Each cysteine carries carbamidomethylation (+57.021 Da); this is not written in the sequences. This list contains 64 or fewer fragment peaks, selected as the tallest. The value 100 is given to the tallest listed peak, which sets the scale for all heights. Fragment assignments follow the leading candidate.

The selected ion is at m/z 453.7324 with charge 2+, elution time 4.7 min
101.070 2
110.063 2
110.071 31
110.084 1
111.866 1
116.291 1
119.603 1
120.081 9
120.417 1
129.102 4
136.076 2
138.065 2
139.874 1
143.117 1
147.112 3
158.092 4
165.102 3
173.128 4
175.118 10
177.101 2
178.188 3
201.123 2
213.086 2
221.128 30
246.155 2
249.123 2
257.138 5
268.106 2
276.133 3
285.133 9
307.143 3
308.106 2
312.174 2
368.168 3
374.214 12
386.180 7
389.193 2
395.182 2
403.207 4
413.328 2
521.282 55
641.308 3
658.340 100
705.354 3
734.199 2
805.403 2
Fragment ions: {"y(1) +R": 175.118, "y(2) +A": 246.155, "y(3) +Q": 374.214, "y(4) +F": 521.282, "y(5) +H": 658.340, "y(6) +F": 805.403, "y(6)^2": 403.207, "b(2) +TF": 249.123, "b(3) +H": 386.180, "y(1)-17": 158.092, "y(5)-17": 641.308, "b(3)-18": 368.168, "a(2)": 221.128, "FH-28 internal": 257.138, "FQ internal": 276.133, "FH internal": 285.133, "imm(Q)": 101.070, "imm(H)": 110.071, "imm(F)": 120.081}
Call: TFHFQAR [99%]
PTMs: none
Chemical formula: C42H59N13O10
Calculated monoisotopic mass: 905.4508 Da
Share of listed intensity explained: 83%

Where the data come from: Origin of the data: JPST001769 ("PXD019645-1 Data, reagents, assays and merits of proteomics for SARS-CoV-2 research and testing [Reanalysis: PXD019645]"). The proteins underwent trypsin digestion. Mass spectrometer: Orbitrap Fusion Lumos.